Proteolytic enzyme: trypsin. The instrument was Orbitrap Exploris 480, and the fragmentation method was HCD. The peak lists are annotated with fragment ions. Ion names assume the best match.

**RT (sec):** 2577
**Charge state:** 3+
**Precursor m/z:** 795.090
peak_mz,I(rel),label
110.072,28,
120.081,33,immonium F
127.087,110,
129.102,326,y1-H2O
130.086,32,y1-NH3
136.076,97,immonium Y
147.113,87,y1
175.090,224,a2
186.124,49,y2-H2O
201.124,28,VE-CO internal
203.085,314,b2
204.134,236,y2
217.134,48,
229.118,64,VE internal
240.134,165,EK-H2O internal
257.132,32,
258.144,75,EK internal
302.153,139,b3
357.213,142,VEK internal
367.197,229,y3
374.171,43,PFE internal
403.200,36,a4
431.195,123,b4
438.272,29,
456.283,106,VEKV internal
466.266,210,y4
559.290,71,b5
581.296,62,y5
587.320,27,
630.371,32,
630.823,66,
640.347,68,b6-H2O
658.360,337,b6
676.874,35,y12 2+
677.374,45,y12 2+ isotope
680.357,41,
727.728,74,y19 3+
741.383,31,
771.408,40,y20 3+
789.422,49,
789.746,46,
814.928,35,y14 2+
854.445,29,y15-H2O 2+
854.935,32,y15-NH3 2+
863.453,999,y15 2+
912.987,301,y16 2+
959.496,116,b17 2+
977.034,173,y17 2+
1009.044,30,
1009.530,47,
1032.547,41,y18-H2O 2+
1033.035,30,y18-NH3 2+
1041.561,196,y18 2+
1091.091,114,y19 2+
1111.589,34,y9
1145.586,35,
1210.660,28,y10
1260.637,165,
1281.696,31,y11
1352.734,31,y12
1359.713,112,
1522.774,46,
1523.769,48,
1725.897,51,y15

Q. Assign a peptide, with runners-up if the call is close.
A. {"AMVEKVPFEAAVNRFIDVYGK": "99%"}